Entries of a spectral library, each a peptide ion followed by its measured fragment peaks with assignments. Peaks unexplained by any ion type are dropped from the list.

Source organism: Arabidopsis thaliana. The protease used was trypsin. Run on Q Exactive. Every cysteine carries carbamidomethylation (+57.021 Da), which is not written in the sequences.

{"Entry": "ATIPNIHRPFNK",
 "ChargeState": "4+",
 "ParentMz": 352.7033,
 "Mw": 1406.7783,
 "data": [[120.082, 1000, "immonium F"], [129.103, 705, "y1-H2O+"], [130.087, 397, "y1-NH3+"], [145.098, 366, "a2+"], [147.114, 482, "y1+"], [173.093, 197, "b2+"], [261.159, 195, "y2+"], [325.189, 175, "internal IPN"], [374.880, 286, "y9+++"], [391.209, 163, "y6-NH3++"], [399.722, 356, "y6++"], [456.267, 210, "y7++"], [488.251, 83, "y4-NH3+"], [504.777, 150, "y8-NH3++"], [505.277, 315, "y4+"], [513.291, 378, "y8++"], [553.304, 190, "y9-NH3++"], [561.814, 716, "y9++"], [618.350, 178, "y10++"], [644.355, 76, "y5-NH3+"], [661.382, 317, "y5+"], [781.414, 137, "y6-NH3+"], [798.442, 705, "y6+"], [911.523, 325, "y7+"], [1025.570, 239, "y8+"]]}
Confidence in the match: 0.99

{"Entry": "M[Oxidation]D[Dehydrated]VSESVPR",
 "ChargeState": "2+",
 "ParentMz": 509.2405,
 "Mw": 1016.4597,
 "data": [[175.120, 321, "y1+"], [217.064, 90, "a2+"], [245.061, 151, "b2+"], [255.147, 515, "y2-NH3+"], [272.173, 281, "y2+"], [458.274, 546, "y4+"], [560.201, 95, "b5+"], [587.321, 230, "y5+"], [647.238, 138, "b6+"], [656.352, 89, "y6-H2O+"], [674.353, 1000, "y6+"], [746.297, 123, "b7+"], [773.416, 313, "y7+"]]}
Confidence in the match: 0.90

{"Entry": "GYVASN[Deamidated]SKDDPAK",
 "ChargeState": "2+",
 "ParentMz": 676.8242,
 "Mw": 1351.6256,
 "data": [[129.103, 214, "y1-H2O+"], [130.087, 142, "y1-NH3+"], [136.077, 199, "immonium Y"], [143.119, 47, "internal VA-CO"], [147.114, 235, "y1+"], [171.114, 91, "internal VA"], [193.098, 729, "a2+"], [218.151, 94, "y2+"], [221.093, 1000, "b2+"], [258.145, 104, "internal VAS"], [315.204, 807, "y3+"], [320.162, 572, "b3+"], [359.160, 31, "internal KDD"], [373.175, 25, "internal VASN[Deamidated]"], [380.695, 45, "y7++"], [391.199, 76, "b4+"], [430.232, 137, "y4+"], [438.211, 29, "y8++"], [446.193, 147, "internal N[Deamidated]SKD"], [481.728, 113, "y9++"], [508.246, 29, "y10-H2O++"], [517.245, 151, "y10++"], [545.260, 95, "y5+"], [566.782, 49, "y11++"], [673.354, 48, "y6+"], [760.386, 407, "y7+"], [875.415, 358, "y8+"], [944.428, 44, "y9-H2O+"], [962.447, 530, "y9+"], [1015.466, 93, "y10-H2O+"], [1033.487, 607, "y10+"], [1038.448, 175, "b10+"], [1132.548, 144, "y11+"]]}
Confidence in the match: 0.99